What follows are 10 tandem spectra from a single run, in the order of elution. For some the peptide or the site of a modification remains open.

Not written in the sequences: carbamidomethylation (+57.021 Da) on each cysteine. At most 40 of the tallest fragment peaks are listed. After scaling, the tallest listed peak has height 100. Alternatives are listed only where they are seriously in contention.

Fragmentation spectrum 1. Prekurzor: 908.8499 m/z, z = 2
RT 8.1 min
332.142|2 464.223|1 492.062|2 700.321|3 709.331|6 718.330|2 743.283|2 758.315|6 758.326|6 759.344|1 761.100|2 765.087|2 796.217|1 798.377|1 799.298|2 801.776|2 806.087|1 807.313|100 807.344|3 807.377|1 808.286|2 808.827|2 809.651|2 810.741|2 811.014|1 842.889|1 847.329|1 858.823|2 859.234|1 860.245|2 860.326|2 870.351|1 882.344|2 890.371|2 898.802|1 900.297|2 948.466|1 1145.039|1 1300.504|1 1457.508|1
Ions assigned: no assignments
Ranking: unassigned

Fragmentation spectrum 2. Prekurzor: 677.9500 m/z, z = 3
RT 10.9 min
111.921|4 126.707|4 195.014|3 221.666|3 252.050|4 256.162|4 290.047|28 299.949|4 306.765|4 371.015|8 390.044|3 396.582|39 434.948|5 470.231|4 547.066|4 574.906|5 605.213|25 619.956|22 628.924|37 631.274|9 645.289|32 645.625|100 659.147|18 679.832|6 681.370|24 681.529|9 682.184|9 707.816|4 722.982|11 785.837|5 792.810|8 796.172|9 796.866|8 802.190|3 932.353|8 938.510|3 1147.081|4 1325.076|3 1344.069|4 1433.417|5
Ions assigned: no assignments
Ranking: none found

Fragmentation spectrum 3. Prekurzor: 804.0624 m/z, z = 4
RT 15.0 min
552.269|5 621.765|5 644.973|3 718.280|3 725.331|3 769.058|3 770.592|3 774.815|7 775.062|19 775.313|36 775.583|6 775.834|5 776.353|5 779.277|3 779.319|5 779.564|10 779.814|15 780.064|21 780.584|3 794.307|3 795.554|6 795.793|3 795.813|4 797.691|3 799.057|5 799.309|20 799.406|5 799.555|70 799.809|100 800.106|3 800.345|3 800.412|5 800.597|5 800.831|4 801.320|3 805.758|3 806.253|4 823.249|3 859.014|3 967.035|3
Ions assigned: no assignments
Ranking: no reliable match

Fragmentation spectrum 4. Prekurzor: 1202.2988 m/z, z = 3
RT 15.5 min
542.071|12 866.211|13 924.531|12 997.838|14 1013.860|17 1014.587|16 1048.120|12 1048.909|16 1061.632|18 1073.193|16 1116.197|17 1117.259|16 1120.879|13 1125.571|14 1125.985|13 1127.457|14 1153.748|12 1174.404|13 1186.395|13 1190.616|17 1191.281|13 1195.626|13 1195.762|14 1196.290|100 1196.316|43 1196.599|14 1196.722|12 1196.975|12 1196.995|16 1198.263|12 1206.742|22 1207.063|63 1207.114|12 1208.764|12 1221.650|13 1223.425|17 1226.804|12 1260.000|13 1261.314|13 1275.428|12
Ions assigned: no assignments
Ranking: unidentified

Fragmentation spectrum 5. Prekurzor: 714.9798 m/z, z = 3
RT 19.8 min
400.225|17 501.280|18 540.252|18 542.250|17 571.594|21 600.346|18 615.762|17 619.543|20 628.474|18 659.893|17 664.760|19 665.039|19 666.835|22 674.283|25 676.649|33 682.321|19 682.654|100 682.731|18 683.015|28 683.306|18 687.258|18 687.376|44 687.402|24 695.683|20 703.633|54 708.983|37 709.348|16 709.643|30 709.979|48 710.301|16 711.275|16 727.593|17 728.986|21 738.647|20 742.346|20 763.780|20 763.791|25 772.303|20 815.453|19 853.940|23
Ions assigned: no assignments
Ranking: no peptide assigned

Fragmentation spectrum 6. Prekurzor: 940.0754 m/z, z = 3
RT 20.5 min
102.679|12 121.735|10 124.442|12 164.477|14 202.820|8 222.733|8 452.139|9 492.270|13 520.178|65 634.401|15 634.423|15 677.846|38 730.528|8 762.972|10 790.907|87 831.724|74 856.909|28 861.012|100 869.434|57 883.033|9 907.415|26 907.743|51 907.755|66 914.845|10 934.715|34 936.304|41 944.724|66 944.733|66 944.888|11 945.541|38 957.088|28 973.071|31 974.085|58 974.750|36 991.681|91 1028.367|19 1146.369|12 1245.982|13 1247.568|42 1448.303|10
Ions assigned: no assignments
Ranking: no reliable match

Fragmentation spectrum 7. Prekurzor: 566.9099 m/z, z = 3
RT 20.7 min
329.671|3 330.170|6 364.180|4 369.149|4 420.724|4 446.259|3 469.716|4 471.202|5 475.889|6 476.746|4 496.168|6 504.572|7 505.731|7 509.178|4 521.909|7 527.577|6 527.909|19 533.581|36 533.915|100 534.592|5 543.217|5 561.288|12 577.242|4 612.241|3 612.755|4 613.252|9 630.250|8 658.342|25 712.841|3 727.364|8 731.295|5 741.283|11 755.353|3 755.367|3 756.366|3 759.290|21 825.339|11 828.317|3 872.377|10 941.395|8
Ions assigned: no assignments
Ranking: no reliable match

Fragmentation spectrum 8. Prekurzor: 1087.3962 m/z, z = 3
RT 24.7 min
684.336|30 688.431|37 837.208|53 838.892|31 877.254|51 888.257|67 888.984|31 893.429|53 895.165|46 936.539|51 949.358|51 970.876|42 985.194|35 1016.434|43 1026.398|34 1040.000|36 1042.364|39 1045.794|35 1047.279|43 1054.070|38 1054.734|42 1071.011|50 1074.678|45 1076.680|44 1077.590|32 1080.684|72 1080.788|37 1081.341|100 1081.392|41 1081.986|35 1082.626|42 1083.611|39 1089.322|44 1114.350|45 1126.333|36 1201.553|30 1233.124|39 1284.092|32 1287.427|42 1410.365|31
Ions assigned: no assignments
Ranking: no peptide assigned

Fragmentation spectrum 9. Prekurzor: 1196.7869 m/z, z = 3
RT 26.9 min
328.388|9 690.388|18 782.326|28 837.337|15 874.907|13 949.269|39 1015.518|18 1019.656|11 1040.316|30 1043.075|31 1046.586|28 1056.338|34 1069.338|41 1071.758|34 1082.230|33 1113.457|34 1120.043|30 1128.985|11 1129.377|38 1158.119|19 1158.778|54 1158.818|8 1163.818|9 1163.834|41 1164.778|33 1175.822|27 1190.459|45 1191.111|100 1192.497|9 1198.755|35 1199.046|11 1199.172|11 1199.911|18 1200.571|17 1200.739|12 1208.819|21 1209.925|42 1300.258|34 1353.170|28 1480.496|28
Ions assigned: no assignments
Ranking: unidentified

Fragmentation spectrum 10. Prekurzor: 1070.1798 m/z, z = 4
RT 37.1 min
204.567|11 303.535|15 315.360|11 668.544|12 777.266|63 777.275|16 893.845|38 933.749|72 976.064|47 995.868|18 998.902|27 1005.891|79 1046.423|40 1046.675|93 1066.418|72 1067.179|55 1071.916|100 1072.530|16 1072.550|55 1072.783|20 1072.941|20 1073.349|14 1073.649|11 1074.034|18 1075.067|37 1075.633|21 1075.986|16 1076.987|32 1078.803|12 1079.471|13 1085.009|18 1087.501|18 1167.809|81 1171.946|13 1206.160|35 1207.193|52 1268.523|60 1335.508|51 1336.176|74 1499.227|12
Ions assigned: no assignments
Ranking: not identified

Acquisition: Organism of origin: Homo sapiens. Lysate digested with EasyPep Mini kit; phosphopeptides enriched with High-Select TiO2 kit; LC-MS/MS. The sample: strain: HEK293T; material: cell lysate; extract: TiO2 phosphopeptide enrichment. The protease here was trypsin.